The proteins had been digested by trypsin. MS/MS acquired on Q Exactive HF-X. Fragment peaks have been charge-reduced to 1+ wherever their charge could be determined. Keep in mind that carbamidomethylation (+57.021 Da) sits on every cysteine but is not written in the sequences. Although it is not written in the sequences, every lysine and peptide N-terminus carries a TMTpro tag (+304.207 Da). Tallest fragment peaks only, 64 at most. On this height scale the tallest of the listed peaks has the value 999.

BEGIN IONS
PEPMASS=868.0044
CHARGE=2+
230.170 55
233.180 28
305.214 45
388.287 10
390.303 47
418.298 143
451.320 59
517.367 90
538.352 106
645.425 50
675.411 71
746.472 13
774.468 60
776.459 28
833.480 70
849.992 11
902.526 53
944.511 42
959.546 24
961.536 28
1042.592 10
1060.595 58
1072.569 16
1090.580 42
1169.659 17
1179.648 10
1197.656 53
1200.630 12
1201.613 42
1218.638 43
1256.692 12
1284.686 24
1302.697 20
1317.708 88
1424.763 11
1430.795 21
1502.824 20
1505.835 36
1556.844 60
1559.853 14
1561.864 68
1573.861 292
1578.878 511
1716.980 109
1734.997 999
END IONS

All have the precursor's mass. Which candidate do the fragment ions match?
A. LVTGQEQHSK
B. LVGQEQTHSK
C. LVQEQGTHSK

C
Totals of matched b and y ions: 10 for A, 12 for B and 18 for C.

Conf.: 99%
Peak annotations:
y1 451.320
y2 538.352
y3 675.411
y4 776.459
y5 833.480
y6 961.536
y7 1090.580
y8 1218.638
y9 1317.708
b1 418.298
b2 517.367
b3 645.425
b4 774.468
b5 902.526
b6 959.546
b7 1060.595
b8 1197.656
b9 1284.686
y6-17 944.511
y7-18 1072.569
y8-18 1200.630
y8-17 1201.613
b7-18 1042.592
b8-18 1179.648
a1 390.303
a4 746.472
a8 1169.659
a9 1256.692
precursor 1734.997
tag ion 305.214